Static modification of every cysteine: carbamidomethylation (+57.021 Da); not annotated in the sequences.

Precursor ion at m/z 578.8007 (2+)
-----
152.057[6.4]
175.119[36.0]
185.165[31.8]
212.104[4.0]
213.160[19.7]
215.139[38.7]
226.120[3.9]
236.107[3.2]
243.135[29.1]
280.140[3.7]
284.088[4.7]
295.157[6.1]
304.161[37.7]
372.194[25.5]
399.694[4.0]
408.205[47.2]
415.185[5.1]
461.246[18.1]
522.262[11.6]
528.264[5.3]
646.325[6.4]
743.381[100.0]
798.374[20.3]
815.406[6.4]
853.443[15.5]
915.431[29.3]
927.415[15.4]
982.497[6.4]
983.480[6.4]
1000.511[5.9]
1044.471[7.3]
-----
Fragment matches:
y_1	175.12
a_2	185.17
b_2	213.16
y_4^2	295.16
y_2	304.16
y_6-NH3^2	399.69
y_6^2	408.21
y_8^2	522.26
y_6-NH3	798.37
y_6	815.41
b_7	853.44
y_7-NH3	927.42
Match: IVEPEREER [99%]
Theoretical neutral mass: 1155.5884 Da; Explained intensity: 45%; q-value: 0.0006; Measured neutral mass: 1155.587 Da
Probably mixed in: LEGDPNAGGATR, charge 2, m/z 579.28; its peaks: b_2 243.14, b_4 415.19, y_5 461.25, y_7 646.33, y_8 743.38, y_10 915.43, y_11 1044.47

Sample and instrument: Species listed for the study: Alteromonas macleodii and Ruegeria pomeroyi DSS-3. For digestion, trypsin was used. Data were collected on Orbitrap Fusion.